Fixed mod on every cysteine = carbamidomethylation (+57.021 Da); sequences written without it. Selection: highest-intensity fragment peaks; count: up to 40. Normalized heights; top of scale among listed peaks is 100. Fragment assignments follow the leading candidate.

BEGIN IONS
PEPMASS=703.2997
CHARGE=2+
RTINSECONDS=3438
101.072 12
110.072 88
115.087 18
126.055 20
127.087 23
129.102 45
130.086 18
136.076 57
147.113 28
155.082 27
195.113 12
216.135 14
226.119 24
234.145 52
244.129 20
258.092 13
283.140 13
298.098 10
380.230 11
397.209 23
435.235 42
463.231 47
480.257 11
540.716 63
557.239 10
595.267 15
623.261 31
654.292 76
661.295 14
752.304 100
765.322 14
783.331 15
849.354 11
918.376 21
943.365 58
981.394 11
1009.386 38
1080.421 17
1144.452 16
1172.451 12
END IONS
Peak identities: y1 (147.113), y2 (234.145), y3 (397.209), y4 (557.239), y5 (654.292), y6 (783.331), y7 (943.365), y8 (1080.421), y8 2+ (540.716), b4 (463.231), b5 (623.261), b6 (752.304), b7 (849.354), b8 (1009.386), b9 (1172.451), y1-H2O (129.102), y1-NH3 (130.086), y2-H2O (216.135), y6-H2O (765.322), a4 (435.235), a5 (595.267), a8 (981.394), a9 (1144.452), internal PC (258.092), internal HC (298.098), imm(Q) (101.072), imm(H) (110.072), imm(Y) (136.076)
Candidates:
1. (-17.03)-QTIHCEPCYSK, probability 0.99
Mods: cyclisation to pyroglutamate on the N-terminus | Molecular formula: C59H88N16O20S2 | Precursor mass error: +3.3 ppm | Cleavages seen: 8 of 10 | Source protein: Sciellin (SCEL, O95171)

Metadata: Derived from Homo sapiens. Sample conditions: material: stimulated saliva; extract: LysC and trypsin digest; method: nano-LC C18 reversed phase, Q Exactive HF, top12 DDA HCD. Proteolytic enzyme: trypsin. Fragmentation | HCD.